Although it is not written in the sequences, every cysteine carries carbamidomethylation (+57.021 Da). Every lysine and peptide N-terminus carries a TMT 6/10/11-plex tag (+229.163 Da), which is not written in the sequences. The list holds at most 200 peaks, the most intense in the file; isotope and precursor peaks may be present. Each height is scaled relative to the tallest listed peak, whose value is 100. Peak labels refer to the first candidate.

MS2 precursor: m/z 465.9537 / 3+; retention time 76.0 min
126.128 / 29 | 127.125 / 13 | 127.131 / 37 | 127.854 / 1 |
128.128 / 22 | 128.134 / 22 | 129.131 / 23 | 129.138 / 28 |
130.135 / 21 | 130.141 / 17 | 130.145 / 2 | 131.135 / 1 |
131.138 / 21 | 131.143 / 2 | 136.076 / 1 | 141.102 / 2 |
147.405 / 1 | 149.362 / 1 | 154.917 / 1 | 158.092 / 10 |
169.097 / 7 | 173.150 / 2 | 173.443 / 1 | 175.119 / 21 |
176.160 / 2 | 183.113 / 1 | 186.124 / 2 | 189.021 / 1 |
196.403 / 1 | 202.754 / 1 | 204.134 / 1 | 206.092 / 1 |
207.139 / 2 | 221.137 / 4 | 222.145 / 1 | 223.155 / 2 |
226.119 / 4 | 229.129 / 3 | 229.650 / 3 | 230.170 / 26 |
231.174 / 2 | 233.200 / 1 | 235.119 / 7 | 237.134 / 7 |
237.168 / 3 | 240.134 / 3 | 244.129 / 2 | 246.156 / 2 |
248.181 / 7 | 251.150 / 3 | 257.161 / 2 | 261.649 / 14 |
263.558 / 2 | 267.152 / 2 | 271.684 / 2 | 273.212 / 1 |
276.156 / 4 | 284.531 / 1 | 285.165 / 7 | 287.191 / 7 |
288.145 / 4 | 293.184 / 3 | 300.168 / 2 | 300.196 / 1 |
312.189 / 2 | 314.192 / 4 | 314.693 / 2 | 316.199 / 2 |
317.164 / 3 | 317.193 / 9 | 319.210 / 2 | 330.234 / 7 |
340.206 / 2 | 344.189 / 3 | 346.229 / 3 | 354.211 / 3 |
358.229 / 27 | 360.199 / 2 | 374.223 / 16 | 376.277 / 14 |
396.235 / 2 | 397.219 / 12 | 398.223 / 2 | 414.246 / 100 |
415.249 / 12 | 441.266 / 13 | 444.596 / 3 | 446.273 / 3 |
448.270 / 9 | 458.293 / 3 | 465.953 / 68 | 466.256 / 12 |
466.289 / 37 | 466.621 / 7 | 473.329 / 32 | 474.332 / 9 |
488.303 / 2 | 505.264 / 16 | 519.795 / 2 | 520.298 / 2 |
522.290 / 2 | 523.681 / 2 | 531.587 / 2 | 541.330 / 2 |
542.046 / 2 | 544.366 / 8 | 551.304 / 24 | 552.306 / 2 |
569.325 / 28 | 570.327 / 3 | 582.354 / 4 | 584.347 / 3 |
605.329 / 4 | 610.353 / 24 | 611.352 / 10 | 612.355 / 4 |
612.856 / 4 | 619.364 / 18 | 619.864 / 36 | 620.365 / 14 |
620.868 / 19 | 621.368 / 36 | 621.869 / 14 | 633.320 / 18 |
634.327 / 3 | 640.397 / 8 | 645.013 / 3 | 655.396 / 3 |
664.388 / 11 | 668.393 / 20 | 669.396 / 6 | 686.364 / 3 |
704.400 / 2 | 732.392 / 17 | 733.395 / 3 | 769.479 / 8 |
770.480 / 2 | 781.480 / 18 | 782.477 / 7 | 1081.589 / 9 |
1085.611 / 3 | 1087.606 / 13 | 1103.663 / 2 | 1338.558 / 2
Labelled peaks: 376.277 (y1); 473.329 (y2); 237.168 (y2++); 544.366 (y3); 769.479 (y5); 287.191 (b1); 374.223 (b2); 314.192 (b4++); 655.396 (y4-NH3); 610.353 (b4-NH3); 346.229 (a2); 465.953 (p+++); 230.170 (tag ion); 126.128 (reporter); 127.125 (reporter); 127.131 (reporter); 128.128 (reporter); 128.134 (reporter); 129.131 (reporter); 129.138 (reporter); 130.135 (reporter); 130.141 (reporter); 130.145 (reporter); 131.135 (reporter); 131.138 (reporter); 131.143 (reporter); 231.174 (tag ion M+1); 314.693 (b4++ M+1); 466.289 (p+++ M+1); 466.621 (p+++ M+2); 474.332 (y2 M+1); 611.352 (b4-NH3 M+1); 612.355 (b4-NH3 M+2); 770.480 (y5 M+1)
Proposed peptides:
1) GSPRPQAPK | 98%
Modifications: only the fixed ones; Matched intensity: 40%; Bonds covered: 6 of 8; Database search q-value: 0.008; Organism: Homo sapiens
Likely co-fragmented peptide: QM[+15.9949]QVLHPAAR, charge 3, m/z 465.93; its peaks: 175.119 (y1); 246.156 (y2); 317.193 (y3); 414.246 (y4); 505.264 (b2); 551.304 (y5); 633.320 (b3); 664.388 (y6); 732.392 (b4)

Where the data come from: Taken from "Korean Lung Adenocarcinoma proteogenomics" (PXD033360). Taxon: Homo sapiens. Conditions of this sample: material: lung tissue; clinical group: never-smoker lung adenocarcinoma without EGFR or ALK alteration; extract: tryptic peptides, high-pH reversed-phase fraction, global proteome; fraction: 24. The peptides result from digestion with trypsin. Mass spectrometer: Q Exactive. Fragmentation method: HCD.